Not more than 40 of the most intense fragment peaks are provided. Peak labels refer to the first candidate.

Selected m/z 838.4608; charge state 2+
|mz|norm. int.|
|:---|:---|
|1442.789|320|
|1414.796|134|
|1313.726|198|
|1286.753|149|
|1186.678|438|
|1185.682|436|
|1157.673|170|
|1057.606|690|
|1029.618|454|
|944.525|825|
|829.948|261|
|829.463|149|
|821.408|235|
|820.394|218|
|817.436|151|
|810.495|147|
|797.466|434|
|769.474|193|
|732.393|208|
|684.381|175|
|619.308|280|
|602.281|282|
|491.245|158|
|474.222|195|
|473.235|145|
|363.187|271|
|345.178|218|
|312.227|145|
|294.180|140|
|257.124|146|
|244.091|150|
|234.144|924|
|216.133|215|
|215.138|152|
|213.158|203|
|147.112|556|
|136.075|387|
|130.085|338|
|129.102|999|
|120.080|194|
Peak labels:
mz,ion
147.112,y1 +K
234.144,y2 +S
363.187,y3 +E
491.245,y4 +Q
619.308,y5 +Q
732.393,y6 +I
684.381,b6
797.466,b7 +L
944.525,b8 +F
1057.606,b9 +I
1185.682,b10 +Q
1313.726,b11 +Q
1442.789,b12 +E
129.102,y1-H2O
130.085,y1-NH3
216.133,y2-H2O
345.178,y3-H2O
473.235,y4-H2O
474.222,y4-NH3
602.281,y5-NH3
1029.618,a9
1157.673,a10
829.463,parent-H2O++
829.948,parent-NH3++
257.124,internal-QQ
120.080,immonium F
1186.678,b10 13C
Putative peptide: IARNTQLFIQQESK, very strong, 99%
Precursor mass error: +1.0 ppm
Bonds covered: 8 of 13
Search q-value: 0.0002
Measured neutral mass: 1674.907 Da

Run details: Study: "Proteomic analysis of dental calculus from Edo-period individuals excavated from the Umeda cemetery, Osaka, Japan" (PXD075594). Calculus (<10 mg) decalcified with EDTA (Tryps-IN protocol); EDTA supernatant and washed pellet fractions digested with trypsin and Lys-C, C18 StageTip cleanup; LC-MS/MS on Orbitrap Q Exactive Plus. Experimental condition: organism: Homo sapiens; material: dental calculus (archaeological). The protease here was trypsin. The measurements used Q Exactive Plus as the mass spectrometer and HCD for fragmentation.